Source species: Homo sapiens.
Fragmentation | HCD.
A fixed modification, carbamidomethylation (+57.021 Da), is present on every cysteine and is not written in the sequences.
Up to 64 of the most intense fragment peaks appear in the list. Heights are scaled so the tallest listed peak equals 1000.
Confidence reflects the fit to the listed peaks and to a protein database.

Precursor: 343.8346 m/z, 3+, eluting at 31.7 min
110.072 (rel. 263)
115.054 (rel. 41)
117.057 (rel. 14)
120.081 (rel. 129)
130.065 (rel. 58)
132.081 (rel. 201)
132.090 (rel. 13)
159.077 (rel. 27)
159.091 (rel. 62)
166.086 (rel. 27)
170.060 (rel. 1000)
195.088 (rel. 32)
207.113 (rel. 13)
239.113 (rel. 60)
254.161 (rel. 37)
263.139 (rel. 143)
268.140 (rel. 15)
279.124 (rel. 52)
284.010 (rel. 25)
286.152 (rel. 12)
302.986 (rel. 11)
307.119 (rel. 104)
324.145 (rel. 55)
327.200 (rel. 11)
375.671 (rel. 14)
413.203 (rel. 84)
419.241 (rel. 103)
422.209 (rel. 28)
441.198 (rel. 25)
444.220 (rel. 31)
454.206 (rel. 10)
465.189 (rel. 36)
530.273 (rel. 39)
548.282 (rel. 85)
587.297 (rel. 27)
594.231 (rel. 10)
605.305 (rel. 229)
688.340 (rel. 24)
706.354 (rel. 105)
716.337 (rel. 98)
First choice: WHTGERPF
Chance of being right: 99%
PTMs: none
Mass error: -0.8 ppm
Intensity explained: 48%
Neutral mass: 1028.482 Da
Fragment matches: 110.072 -> imm. H, 605.305 -> y5, 263.139 -> y2, 120.081 -> imm. F, 706.354 -> y6, 419.241 -> y3, 548.282 -> y4, 413.203 -> y7-18^2, 159.091 -> imm. W, 239.113 -> int. HT, 324.145 -> b2, 530.273 -> y4-18, 254.161 -> int. RP, 444.220 -> int. TGER, 422.209 -> y7^2, 166.086 -> y1, 159.077 -> int. TG, 587.297 -> y5-18, 688.340 -> y6-18, 268.140 -> int. ER-18, 375.671 -> b6-17^2, 286.152 -> int. ER